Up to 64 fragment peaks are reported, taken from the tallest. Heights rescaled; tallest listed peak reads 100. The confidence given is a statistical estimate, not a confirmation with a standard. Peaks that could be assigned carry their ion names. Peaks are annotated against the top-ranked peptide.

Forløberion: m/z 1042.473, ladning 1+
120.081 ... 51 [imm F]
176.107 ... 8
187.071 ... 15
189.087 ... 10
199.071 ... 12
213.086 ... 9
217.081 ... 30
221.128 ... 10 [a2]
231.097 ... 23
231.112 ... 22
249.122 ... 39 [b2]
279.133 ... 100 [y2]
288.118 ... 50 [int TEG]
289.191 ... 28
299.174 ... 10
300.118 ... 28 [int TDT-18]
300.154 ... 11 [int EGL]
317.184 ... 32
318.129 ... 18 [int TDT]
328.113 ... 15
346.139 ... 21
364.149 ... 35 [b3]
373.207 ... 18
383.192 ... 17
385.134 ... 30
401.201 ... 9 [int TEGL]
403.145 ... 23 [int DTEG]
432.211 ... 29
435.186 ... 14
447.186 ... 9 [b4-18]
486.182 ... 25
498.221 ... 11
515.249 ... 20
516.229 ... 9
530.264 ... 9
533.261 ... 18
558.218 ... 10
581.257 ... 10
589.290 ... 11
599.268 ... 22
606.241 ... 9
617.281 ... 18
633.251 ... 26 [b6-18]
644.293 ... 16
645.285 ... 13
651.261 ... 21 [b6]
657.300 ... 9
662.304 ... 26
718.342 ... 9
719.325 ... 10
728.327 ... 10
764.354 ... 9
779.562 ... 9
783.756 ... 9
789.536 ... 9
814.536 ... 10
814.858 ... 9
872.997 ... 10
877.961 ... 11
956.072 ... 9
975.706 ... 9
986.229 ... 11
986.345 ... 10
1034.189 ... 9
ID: FTDTEGLPY, 99%
PTMs: none | Chemical formula: C48H67N9O17 | Theoretical neutral mass: 1041.4655 Da | Cleavages seen: 4 of 8 | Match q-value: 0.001 | Protein's organism: Homo sapiens | Stretches of unproven order: F1-T2, T4-G6, P8-Y9

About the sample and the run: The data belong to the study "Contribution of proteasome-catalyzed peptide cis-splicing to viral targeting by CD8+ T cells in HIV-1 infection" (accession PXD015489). Sample organism: Homo sapiens. Cells lysed, HLA-I complexes immunoprecipitated with W6/32, peptides acid-eluted, RP-HPLC fractionated (odd/even pools without beta2-microglobulin), label-free LC-MS/MS on Orbitrap Fusion Lumos with de novo sequencing. Sample conditions: strain: C8166; material: T cell line cells; treatment: HIV-1 IIIB infection; extract: HLA class I-bound peptides (W6/32 immunoprecipitation). The peptides under study were measured in the absence of a protease digestion step. Mass spectrometer used: Orbitrap Fusion Lumos.